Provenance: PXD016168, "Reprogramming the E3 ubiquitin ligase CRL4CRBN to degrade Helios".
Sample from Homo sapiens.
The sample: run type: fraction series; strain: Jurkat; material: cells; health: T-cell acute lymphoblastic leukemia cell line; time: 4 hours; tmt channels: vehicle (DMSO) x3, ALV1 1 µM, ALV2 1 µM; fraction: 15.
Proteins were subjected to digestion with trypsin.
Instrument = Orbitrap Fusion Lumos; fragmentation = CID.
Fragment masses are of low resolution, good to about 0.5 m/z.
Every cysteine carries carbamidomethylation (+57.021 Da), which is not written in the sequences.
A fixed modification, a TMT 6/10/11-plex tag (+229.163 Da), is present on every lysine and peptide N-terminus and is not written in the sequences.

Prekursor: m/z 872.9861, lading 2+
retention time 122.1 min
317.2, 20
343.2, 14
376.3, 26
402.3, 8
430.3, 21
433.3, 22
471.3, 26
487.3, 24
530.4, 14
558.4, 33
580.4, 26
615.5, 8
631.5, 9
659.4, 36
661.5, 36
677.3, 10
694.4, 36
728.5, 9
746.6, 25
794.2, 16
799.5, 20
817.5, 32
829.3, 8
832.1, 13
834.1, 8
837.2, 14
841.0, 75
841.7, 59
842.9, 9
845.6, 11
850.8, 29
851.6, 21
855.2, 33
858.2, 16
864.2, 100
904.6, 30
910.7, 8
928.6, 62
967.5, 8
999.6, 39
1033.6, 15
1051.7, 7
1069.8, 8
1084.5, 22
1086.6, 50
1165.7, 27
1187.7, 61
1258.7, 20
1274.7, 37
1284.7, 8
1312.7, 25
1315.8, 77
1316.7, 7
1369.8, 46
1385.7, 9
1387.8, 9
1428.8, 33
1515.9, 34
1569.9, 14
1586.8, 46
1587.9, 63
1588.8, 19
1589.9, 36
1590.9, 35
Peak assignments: 376.3 (y1); 433.3 (y2); 580.4 (y3); 694.4 (y4); 841.7 (y5); 928.6 (y6); 999.6 (y7); 1086.6 (y8); 1187.7 (y9); 1258.7 (y10); 1315.8 (y11); 1428.8 (y12); 317.2 (b1); 430.3 (b2); 487.3 (b3); 558.4 (b4); 659.4 (b5); 746.6 (b6); 817.5 (b7); 904.6 (b8); 1051.7 (b9); 1165.7 (b10); 1312.7 (b11); 1369.8 (b12); 910.7 (y6-H2O); 728.5 (b6-H2O); 799.5 (b7-H2O); 1033.6 (b9-H2O); 402.3 (a2); 530.4 (a4); 631.5 (a5); 1284.7 (a11); 864.2 (precursor-H2O++); 842.9 (y5 isotope); 1316.7 (y11 isotope)
Best match: SLGATSASFNFGK
P(correct): 99%
Close rivals: none in contention
Formula: C73[13C]8H127N17[15N]2O23
Monoisotopic mass: 1743.9561 Da
Error: +0.9 ppm
Backbone bonds with an ion: 12 of 12
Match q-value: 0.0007
Protein: Nuclear pore complex protein Nup50 (NUP50, Q9UKX7)
Location: 263-275
Organism: Homo sapiens
Observed mass: 1743.958 Da
Cleavage: one end was not made by the enzyme
Residues whose order the peaks leave open: none